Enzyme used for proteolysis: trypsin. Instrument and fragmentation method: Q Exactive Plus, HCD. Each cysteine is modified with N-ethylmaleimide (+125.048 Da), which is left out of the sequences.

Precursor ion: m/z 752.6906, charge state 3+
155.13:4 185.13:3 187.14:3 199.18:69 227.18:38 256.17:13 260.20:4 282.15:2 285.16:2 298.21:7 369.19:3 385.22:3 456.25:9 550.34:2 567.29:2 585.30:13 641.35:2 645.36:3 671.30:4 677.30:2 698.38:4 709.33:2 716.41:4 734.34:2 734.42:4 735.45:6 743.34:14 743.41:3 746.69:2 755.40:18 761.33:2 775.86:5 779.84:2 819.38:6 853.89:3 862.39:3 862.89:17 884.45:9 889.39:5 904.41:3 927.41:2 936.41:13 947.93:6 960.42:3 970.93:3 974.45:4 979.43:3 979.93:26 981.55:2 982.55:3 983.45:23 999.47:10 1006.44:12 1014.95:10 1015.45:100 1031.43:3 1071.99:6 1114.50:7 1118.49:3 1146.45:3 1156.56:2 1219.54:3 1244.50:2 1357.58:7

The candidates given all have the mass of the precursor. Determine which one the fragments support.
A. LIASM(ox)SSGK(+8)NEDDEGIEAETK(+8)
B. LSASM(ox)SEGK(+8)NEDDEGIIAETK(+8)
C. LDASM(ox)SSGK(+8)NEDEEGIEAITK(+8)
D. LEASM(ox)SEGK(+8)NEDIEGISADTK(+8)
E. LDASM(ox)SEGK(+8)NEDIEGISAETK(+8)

(A)
Matched b and y ions by option: 20 for A, 6 for B, 4 for C, 3 for D and 6 for E.

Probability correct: 0.99
Labelled peaks: 155.13: y1 | 256.17: y2 | 385.22: y3 | 456.25: y4 | 585.30: y5 | 698.38: y6 | 755.40: y7 | 884.45: y8 | 999.47: y9 | 1114.50: y10 | 1357.58: y12 | 775.86: y14++ | 819.38: y15++ | 862.89: y16++ | 979.93: y18++ | 1015.45: y19++ | 677.30: y19+++ | 1071.99: y20++ | 227.18: b2 | 298.21: b3 | 779.84: b15++ | 567.29: y5-H2O | 853.89: y16-H2O++ | 947.93: y18-CH4SO++ | 970.93: y18-H2O++ | 983.45: y19-CH4SO++ | 1006.44: y19-H2O++ | 927.41: b18-H2O++ | 199.18: a2 | 746.69: prec-H2O+++ | 185.13: internal IA